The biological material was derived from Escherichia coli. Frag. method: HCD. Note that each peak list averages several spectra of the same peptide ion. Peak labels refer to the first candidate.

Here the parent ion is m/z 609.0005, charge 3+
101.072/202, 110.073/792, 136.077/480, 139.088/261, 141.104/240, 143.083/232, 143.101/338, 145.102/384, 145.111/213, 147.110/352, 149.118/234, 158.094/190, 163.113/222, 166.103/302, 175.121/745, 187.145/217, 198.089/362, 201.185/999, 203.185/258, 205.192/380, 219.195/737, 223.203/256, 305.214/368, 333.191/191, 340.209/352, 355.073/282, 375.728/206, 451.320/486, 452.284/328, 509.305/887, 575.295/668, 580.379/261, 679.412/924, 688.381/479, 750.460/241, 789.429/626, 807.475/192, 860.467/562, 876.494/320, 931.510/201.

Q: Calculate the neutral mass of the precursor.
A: (m/z − 1.00728) × 3 = 1823.980 Da.

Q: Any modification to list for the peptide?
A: Yes. What should be reported: an iTRAQ 8-plex tag on the N-terminus.

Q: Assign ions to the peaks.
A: 101.072 imm Q, 143.083 internal AA, 158.094 y1-NH3, 175.121 y1, 305.214 tag ion, 333.191 y3, 452.284 b1, 509.305 b2, 575.295 y5, 580.379 a3, 679.412 b4, 688.381 y6, 750.460 b5, 789.429 y7, 807.475 b6, 860.467 y8, 876.494 b7-H2O, 931.510 y9

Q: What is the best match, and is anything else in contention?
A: [iTRAQ8plex]-FGVAAGSAATLNQGTR
Certainty: 99%

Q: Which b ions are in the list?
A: b1, b2, b4, b5 and b6.

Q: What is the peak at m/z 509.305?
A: mz=509.305; ion=b2; description=the first 2 residues (FG), charge 1+

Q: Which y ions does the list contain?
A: y1, y3, y5, y6, y7, y8 and y9.

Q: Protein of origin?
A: ATP-dependent 6-phosphofructokinase isozyme 2 (pfkB, P06999), residues 278 to 293.